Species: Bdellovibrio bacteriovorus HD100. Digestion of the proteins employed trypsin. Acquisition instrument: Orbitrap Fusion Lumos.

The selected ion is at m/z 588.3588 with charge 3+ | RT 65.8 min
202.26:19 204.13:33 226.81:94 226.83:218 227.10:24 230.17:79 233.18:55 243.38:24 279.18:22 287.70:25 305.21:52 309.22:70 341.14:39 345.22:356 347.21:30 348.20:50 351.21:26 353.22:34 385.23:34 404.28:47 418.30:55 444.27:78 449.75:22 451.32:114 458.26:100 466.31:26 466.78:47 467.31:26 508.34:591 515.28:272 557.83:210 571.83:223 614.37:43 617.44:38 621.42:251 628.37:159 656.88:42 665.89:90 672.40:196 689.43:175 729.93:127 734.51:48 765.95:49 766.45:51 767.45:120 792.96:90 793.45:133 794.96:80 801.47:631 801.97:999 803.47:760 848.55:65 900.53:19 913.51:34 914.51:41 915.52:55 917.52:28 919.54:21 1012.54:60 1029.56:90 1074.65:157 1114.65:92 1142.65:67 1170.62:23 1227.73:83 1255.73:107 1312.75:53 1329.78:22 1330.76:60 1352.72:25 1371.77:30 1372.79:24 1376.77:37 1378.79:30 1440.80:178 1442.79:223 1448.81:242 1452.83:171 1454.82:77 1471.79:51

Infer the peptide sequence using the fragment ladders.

Precursor m/z 588.3588 at 3+ works out to 1762.055 Da neutral mass.

With water plus a proton (19.018) as the starting point, the y ladder from the C-terminus reads:
y1 451.32: +432.30 = K(+304.21)
y2 508.34: +57.02 = G
y3 621.42: +113.08 = L/I
y4 734.51: +113.09 = L/I
y5 848.55: +114.04 = N
y7 1074.65: +226.10 = perhaps E + P (order unknown)
From the last y ion to the intact peptide (MH+): 688.41 = a gap (residues unknown)

The b series is read from the N-terminus and starts from a proton (1.007):
b1 418.30: +417.29 = L/I with the terminal +304.21
b3 689.43: +271.13 = perhaps D + R (order unknown)
b5 915.52: +226.09 = perhaps E + P (order unknown)
b6 1029.56: +114.04 = N
b7 1142.65: +113.09 = L/I
b8 1255.73: +113.08 = L/I
b9 1312.75: +57.02 = G
What remains between the final b ion and the whole peptide (MH+, less water)? 432.30 = K(+304.21)

Reading, N- to C-terminus: (+304.21)-L(271.13 Da)(226.09 Da)NLLGK(+304.21) (unresolved stretches are given as masses). Mass does not tell L from I, so L stands for either.

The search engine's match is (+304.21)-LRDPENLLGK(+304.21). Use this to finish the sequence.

Gap 271.13 -> RD (271.128)
Gap 226.09 -> PE (226.095)
Whole peptide: calculated 1762.060 Da, measured 1762.055.

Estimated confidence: very high
Assignments: 287.70 [b2++]; 305.21 [cleaved tag]; 341.14 [PEN internal]; 345.22 [b3++]; 385.23 [b4-NH3++]; 418.30 [b1]; 449.75 [b5-NH3++]; 451.32 [y1]; 458.26 [b5++]; 508.34 [y2]; 515.28 [b6++]; 571.83 [b7++]; 621.42 [y3]; 628.37 [b8++]; 656.88 [b9++]; 672.40 [b3-NH3]; 689.43 [b3]; 734.51 [y4]; 848.55 [y5]; 915.52 [b5]; 1012.54 [b6-NH3]; 1029.56 [b6]; 1074.65 [y7]; 1114.65 [a7]; 1142.65 [b7]; 1227.73 [a8]; 1255.73 [b8]; 1312.75 [b9]